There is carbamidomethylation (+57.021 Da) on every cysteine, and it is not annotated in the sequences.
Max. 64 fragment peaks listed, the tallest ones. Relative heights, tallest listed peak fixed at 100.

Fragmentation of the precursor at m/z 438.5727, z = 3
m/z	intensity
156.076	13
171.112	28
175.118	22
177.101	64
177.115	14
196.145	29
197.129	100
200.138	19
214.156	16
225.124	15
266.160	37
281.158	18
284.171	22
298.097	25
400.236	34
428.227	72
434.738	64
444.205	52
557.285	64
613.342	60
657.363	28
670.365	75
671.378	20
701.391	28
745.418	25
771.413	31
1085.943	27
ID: QLGFPTLLCHK 99%
Mods: only the fixed ones | Calculated mass: 1312.6962 Da | Precursor mass error: +0.1 ppm | Matched intensity: 52% | Bonds covered: 6 of 10 | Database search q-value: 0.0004 | From protein: Phosphoserine phosphatase ThrH (thrH, Q9I2Y2) | Residues: 103-113 | Protein's organism: Pseudomonas aeruginosa
Matched peaks:
- 171.112: int. LG
- 214.156: a2
- 225.124: b2-NH3
- 266.160: y2-H2O
- 281.158: b3-H2O
- 284.171: y2
- 298.097: int. CH
- 428.227: b4-H2O
- 434.738: y7 2+
- 444.205: y3
- 557.285: y4
- 670.365: y5
- 771.413: y6

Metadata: The sample under study is from Pseudomonas aeruginosa PAO1. Sample conditions: material: cells; medium: M9 minimal medium; time: 16 h (mid-log phase). Protein digestion was performed with trypsin. Instrument | Q Exactive.